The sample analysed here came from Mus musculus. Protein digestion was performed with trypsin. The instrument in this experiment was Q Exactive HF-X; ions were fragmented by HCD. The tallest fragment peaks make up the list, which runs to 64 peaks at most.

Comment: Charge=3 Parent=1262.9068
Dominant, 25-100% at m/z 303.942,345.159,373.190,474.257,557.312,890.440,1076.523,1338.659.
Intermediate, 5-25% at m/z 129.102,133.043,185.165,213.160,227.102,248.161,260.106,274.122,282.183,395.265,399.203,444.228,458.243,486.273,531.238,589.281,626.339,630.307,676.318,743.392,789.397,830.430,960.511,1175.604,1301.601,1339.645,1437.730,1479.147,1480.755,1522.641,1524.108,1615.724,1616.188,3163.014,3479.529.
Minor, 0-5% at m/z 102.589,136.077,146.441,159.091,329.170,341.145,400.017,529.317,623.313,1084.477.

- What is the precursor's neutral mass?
  3785.699 Da. Working: subtract the proton mass 1.00728 from the m/z, then multiply by 3.

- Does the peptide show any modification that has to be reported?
  Yes, specifically carbamidomethylation on C3.

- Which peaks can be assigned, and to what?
  * 248.161 = y_2
* 474.257 = y_4
* 589.281 = y_5
* 676.318 = y_6
* 789.397 = y_7
* 890.440 = y_8
* 1076.523 = y_9
* 1175.604 = y_10
* 1338.659 = y_11
* 1437.730 = y_12
* 1479.147 = y_26 2+
* 1522.641 = y_27 2+
* 1615.724 = y_28 2+
* 213.160 = b_2
* 373.190 = b_3
* 486.273 = b_4
* 557.312 = b_5
* 743.392 = b_6
* 830.430 = b_7
* 129.102 = y_1-H2O
* 185.165 = a_2
* 529.317 = a_5
* 227.102 = int. PE
* 260.106 = int. VC(+57.02)
* 274.122 = int. C(+57.02)L
* 345.159 = int. C(+57.02)LA
* 444.228 = int. VC(+57.02)LA
* 458.243 = int. LAWS
* 531.238 = int. C(+57.02)LAW
* 133.043 = Imm-C(cam)
* 136.077 = Imm-Y
* 159.091 = Imm-W

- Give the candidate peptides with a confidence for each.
  IVC(+57.02)LAWSPDNEHFASGGMDMMVYVWTLSDPETK
Probability correct: 99%

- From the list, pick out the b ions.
  b2, b3, b4, b5, b6 and b7.

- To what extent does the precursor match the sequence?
  theoretical_mz=1262.9031; error=+2.9 ppm.

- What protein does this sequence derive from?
  WD repeat-containing protein 1 (Wdr1, O88342), residues 535 to 567.

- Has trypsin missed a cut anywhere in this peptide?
  No, none.